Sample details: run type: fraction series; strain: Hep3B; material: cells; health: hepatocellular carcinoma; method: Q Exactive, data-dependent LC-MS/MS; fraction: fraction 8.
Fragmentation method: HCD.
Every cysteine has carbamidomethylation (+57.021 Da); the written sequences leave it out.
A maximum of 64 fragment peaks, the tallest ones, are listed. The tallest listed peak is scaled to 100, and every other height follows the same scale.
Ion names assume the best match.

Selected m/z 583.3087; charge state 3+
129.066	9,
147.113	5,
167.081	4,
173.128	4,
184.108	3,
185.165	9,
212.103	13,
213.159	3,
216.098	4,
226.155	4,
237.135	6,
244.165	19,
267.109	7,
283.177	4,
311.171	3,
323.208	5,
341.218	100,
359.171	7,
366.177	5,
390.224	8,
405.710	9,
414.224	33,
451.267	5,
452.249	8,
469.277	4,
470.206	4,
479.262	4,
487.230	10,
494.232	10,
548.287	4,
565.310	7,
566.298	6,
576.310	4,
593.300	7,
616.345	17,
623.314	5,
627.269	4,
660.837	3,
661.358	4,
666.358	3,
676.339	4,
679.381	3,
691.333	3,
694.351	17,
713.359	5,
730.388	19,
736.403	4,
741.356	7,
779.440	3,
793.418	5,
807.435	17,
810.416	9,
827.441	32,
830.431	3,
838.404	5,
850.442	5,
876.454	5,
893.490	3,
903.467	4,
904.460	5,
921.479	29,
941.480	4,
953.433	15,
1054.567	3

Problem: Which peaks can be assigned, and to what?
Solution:
147.113 y1
244.165 y2
341.218 y3
469.277 y4
616.345 y5
730.388 y6
827.441 y7
414.224 y7++
941.480 y8
1054.567 y9
660.837 y11++
129.066 b2
216.098 b3
565.310 b6
694.351 b7
807.435 b8
921.479 b9
226.155 y2-H2O
323.208 y3-H2O
451.267 y4-H2O
452.249 y4-NH3
713.359 y6-NH3
405.710 y7-NH3++
830.431 y15-NH3++
311.171 b4-H2O
676.339 b7-H2O
903.467 b9-H2O
904.460 b9-NH3
666.358 a7
779.440 a8
184.108 internal NP-CO
185.165 internal IV-CO
212.103 internal NP
213.159 internal IV
237.135 internal VH
267.109 internal HE
359.171 internal PNF
366.177 internal VHE
479.262 internal IVHE
487.230 internal PNFQ
494.232 internal HELN

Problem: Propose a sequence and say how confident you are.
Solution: AGSIVHELNPNFQPPK
Conf.: 0.99

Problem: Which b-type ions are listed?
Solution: b2, b3, b6, b7, b8 and b9.

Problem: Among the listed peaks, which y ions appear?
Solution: y1, y2, y3, y4, y5, y6, y7, y8, y9 and y11.

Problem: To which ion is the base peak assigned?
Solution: m/z 341.218, ion y3, the last 3 residues (PPK), charge 1+.

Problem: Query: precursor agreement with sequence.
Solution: The error is -0.6 ppm, given a calculated m/z of 583.3090.